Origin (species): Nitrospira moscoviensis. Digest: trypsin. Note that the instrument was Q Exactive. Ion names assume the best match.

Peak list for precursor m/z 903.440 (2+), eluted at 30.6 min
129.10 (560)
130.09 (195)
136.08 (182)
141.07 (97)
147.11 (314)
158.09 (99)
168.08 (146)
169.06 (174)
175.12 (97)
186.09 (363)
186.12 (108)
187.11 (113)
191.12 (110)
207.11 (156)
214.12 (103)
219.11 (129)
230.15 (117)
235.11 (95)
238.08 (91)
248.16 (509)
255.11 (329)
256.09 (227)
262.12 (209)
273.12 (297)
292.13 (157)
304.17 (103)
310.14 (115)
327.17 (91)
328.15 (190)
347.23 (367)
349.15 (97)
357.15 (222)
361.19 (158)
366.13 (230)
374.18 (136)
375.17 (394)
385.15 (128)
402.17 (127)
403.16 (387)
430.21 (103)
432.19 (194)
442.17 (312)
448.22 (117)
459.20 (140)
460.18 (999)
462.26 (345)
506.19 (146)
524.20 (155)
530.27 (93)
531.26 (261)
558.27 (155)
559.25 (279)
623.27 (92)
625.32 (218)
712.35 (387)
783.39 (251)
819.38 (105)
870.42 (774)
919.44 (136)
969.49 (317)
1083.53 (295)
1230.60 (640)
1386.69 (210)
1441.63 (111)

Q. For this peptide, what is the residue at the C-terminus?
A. Lysine [K].

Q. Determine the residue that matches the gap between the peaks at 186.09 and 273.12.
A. Delta = 87.03; match: serine (S) (residue mass 87.03).

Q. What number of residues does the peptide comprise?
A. A total of 17 residues.

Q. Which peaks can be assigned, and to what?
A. 147.11 y1 | 248.16 y2 | 347.23 y3 | 462.26 y4 | 625.32 y5 | 712.35 y6 | 783.39 y7 | 870.42 y8 | 969.49 y9 | 1083.53 y10 | 1230.60 y11 | 1386.69 y13 | 186.09 b2 | 273.12 b3 | 129.10 y1-H2O | 130.09 y1-NH3 | 230.15 y2-H2O | 168.08 b2-H2O | 169.06 b2-NH3 | 255.11 b3-H2O | 256.09 b3-NH3 | 403.16 b4-NH3 | 459.20 b5-H2O | 460.18 b5-NH3 | 558.27 b6-H2O | 559.25 b6-NH3 | 819.38 b8-H2O | 919.44 b9-NH3 | 158.09 a2 | 186.12 internal NV-CO | 187.11 internal VS | 207.11 internal SF-CO | 214.12 internal NV | 235.11 internal SF | 262.12 internal FN | 292.13 internal GSF | 304.17 internal FGV | 349.15 internal GSFG | 361.19 internal VFN | 366.13 internal SYD | 448.22 internal FNVS | 136.08 Y immonium

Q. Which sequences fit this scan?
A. QGSFGVFNVSASYDVTK (0.99)